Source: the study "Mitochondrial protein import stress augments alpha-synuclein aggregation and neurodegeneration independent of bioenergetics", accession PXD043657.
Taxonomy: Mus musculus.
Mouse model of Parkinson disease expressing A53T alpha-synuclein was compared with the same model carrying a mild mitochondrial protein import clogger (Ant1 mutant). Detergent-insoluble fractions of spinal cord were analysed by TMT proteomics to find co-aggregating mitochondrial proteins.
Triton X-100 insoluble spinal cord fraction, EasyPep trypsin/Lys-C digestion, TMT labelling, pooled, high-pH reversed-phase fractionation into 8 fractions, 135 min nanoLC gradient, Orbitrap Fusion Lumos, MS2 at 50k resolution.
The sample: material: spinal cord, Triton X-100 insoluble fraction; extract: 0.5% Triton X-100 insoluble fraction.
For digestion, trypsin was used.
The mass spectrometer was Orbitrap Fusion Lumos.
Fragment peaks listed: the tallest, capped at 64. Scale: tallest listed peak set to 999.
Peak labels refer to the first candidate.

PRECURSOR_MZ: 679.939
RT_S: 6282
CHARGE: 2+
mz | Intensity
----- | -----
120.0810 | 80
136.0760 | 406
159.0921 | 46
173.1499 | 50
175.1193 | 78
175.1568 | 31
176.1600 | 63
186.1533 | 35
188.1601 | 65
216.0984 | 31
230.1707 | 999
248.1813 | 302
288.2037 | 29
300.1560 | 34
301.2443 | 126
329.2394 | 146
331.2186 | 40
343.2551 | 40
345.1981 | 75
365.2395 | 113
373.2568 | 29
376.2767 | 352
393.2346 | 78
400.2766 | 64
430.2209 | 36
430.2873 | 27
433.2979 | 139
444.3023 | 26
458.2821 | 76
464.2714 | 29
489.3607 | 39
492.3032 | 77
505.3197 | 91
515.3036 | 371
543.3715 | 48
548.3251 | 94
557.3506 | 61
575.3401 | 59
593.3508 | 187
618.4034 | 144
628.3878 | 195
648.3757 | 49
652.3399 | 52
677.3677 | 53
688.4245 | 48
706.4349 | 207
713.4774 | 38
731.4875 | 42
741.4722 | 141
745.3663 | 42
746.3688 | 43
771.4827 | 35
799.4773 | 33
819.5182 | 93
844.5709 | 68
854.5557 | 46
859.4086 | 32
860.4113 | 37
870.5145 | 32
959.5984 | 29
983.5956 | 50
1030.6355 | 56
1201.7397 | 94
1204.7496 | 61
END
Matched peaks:
230.1707  whole tag
515.3036  b3
376.2767  y1
628.3878  b4
329.2394  b1
618.4034  y3
741.4722  b5
301.2443  a1
505.3197  y2
844.5709  y5
400.2766  b2
1030.6355  y7
983.5956  b7
854.5557  b6
731.4875  y4
713.4774  y4-H2O
300.1560  int(ADL)
959.5984  y6
First choice: [TMT6plex]-VADLILEK[TMT6plex] [99%]
Modifications: a TMT 6/10/11-plex tag on the N-terminus and a TMT 6/10/11-plex tag on K8
Chemical formula: C57[13C]8H113N11[15N]2O17
Monoisotopic mass: 1357.8586 Da
Share of listed intensity explained: 47%
Cleavages seen: 7 of 7
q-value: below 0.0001
Protein: Syndetin (Vps50, Q8CI71)
Organism: Mus musculus
Precursor neutral mass: 1357.863 Da
Order not shown by the fragments: none